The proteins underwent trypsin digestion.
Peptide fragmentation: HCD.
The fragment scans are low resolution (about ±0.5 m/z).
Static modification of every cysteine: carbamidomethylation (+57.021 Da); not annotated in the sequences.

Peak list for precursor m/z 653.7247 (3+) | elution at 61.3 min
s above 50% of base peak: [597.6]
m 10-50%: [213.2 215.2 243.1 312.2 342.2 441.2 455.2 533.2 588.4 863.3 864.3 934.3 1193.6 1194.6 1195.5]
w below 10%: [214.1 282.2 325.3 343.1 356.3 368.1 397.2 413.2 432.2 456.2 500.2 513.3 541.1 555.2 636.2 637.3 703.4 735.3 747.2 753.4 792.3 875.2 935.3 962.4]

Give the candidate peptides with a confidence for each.
1) VLELVVIPADHSIAELLK | near certain

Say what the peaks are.
mz,ion
213.2,b2+
243.1,y2-NH3+
342.2,b3+
356.3,y3-NH3+
432.2,b8++
455.2,b4+
513.3,y9++
555.2,y5-H2O+
588.4,y11-H2O++
597.6,y11++
703.4,y13++
753.4,y14++
863.3,b8+
864.3,b8+ isotope
934.3,b9+
935.3,b9+ isotope
1193.6,y11+